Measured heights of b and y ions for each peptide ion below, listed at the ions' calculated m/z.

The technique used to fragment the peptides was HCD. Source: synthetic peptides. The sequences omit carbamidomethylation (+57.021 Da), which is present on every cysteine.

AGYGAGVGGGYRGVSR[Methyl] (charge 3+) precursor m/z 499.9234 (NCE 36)
129.066   40 (b2)
189.135   60 (y1)
276.167   10 (y2)
292.129   20 (b3)
349.151   30 (b4)
432.257   50 (y4)
433.236   20 (y8(2+))
461.746   200 (y9(2+))
511.281   70 (y10(2+))
539.791   460 (y11(2+))
575.310   290 (y12(2+))
603.821   999 (y13(2+))
685.352   90 (y14(2+))
713.863   110 (y15(2+))

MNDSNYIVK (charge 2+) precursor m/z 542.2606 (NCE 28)
147.113   320 (y1)
246.091   260 (b2)
246.181   200 (y2)
359.265   100 (y3)
361.118   90 (b3)
476.740   50 (y8(2+))
522.329   80 (y4)
636.372   110 (y5)
723.404   350 (y6)
838.430   899 (y7)
952.473   999 (y8)

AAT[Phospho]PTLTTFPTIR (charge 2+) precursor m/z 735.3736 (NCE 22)
175.119   110 (y1)
324.096   769 (b3)
389.251   40 (y3)
486.303   659 (y4)
522.196   50 (b5)
573.830   699 (y10(2+))
633.372   290 (y5)
635.280   160 (b6)
664.336   220 (y11(2+))
734.420   470 (y6)
835.467   999 (y7)
948.551   260 (y8)
984.444   130 (b9)
1049.599   70 (y9)
1146.652   829 (y10)

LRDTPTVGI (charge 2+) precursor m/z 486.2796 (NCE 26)
132.102   230 (y1)
189.123   919 (y2)
288.192   140 (y3)
342.687   50 (b6(2+))
385.219   10 (b3)
392.222   70 (b7(2+))
420.732   150 (b8(2+))
486.267   150 (b4)
684.367   509 (b6)
783.436   999 (b7)
840.457   460 (b8)

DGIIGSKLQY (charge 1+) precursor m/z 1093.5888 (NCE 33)
173.056   20 (b2)
286.140   999 (b3)
310.140   120 (y2)
399.224   200 (b4)
423.224   60 (y3)
456.245   160 (b5)
543.277   250 (b6)
551.319   310 (y4)
638.351   130 (y5)
671.372   190 (b7)
695.372   300 (y6)
784.456   749 (b8)
808.456   130 (y7)
912.515   250 (b9)
921.540   10 (y8)
978.562   60 (y9)